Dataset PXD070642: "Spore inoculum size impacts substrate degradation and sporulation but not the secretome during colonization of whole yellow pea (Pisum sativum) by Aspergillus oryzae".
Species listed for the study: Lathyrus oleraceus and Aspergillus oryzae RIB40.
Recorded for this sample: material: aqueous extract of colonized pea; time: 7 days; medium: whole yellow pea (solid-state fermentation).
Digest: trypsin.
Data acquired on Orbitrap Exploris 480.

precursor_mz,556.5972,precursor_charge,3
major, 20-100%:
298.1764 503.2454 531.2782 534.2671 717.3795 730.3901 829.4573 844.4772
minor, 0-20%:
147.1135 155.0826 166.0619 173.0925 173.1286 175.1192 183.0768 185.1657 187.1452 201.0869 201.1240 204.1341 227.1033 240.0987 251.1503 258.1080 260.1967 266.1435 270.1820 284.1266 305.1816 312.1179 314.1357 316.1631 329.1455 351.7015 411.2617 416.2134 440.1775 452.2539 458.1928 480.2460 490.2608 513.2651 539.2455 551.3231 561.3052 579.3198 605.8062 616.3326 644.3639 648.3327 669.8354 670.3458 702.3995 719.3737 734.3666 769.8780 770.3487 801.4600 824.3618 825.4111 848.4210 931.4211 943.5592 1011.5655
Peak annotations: 648.3327 is y_6, 490.2608 is y_4, 561.3052 is y_5, 175.1192 is y_1, 605.8062 is y_11^2, 440.1775 is b_4-18, 458.1928 is b_4, 539.2455 is b_5-18, 734.3666 is y_13^2, 201.0869 is b_2, 183.0768 is b_2-18, 312.1179 is b_3-18, 669.8354 is y_12^2, 719.3737 is y_7, 173.0925 is a_2, 931.4211 is b_8-18, 670.3458 is b_6, 769.8780 is y_14^2
Interpretation: EAEQVIQEASASIDR and a sodium ion in place of a proton (+21.982 Da), position not fixed by the fragments
Probability correct: 0.90